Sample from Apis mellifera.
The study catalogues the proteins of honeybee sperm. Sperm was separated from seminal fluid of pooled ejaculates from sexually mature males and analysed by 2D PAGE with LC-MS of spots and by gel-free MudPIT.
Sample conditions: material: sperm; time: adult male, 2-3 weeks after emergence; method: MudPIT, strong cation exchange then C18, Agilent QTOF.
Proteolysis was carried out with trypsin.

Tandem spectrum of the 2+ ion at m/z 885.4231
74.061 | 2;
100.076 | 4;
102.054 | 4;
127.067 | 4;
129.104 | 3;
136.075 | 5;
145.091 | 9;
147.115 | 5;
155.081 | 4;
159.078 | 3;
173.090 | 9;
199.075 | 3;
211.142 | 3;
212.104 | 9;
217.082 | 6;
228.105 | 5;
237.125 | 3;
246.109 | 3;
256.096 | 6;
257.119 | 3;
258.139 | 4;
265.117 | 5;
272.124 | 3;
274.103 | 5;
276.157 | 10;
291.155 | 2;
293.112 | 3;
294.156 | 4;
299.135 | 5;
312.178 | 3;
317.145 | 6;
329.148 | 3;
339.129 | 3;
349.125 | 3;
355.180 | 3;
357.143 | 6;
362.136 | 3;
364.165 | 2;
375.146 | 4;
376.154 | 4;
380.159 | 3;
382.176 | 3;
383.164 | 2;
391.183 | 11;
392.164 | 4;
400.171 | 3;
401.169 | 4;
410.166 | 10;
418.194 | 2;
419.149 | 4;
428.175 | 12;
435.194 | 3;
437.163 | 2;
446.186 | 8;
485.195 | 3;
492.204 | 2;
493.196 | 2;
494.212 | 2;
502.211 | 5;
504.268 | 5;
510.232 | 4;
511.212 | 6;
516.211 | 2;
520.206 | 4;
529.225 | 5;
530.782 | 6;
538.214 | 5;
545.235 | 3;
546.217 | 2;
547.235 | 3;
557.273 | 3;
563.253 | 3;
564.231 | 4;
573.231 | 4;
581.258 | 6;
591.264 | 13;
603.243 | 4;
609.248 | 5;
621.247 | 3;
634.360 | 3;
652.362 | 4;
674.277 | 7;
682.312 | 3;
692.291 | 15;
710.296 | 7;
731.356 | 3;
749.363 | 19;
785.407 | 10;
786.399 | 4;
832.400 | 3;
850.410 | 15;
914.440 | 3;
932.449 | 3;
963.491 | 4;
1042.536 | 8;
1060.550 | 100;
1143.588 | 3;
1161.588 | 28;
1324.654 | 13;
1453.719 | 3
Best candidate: ATGSEYTPLTGTSIDEK, probability 0.99
Modifications: none; Chemical formula: C75H120N18O31; Error: -2.8 ppm; Bonds covered: 12 of 16; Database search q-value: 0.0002; Protein match: Dihydrolipoyl dehydrogenase (LOC102655391, A0A7M7MTH1); Location: 180-196; Taxon: Apis mellifera; Order not shown by the fragments: A1-T2, G3-S4, G11-S13
Fragment ions: immonium T = 74.061 | immonium E = 102.054 | y1-18 = 129.104 | immonium Y = 136.075 | y1 = 147.115 | b2-18 = 155.081 | int TG = 159.078 | b2 = 173.090 | int PL = 211.142 | b3-18 = 212.104 | int SE = 217.082 | int YT-28 = 237.125 | int TGS = 246.109 | int GSE-18 = 256.096 | y2-18 = 258.139 | int YT = 265.117 | int GSE = 274.103 | y2 = 276.157 | int EY = 293.112 | b4-18 = 299.135 | b4 = 317.145 | int TGSE = 375.146 | y3 = 391.183 | a5 = 418.194 | b5-18 = 428.175 | int GSEY = 437.163 | b5 = 446.186 | y4 = 504.268 | y10^2+ = 530.782 | a6 = 581.258 | b6 = 609.248 | b7-18 = 692.291 | b7 = 710.296 | y7-18 = 731.356 | y7 = 749.363 | y8-18 = 832.400 | y8 = 850.410 | y9 = 963.491 | y10-18 = 1042.536 | y10 = 1060.550 | y11-18 = 1143.588 | y11 = 1161.588 | y12 = 1324.654 | y13 = 1453.719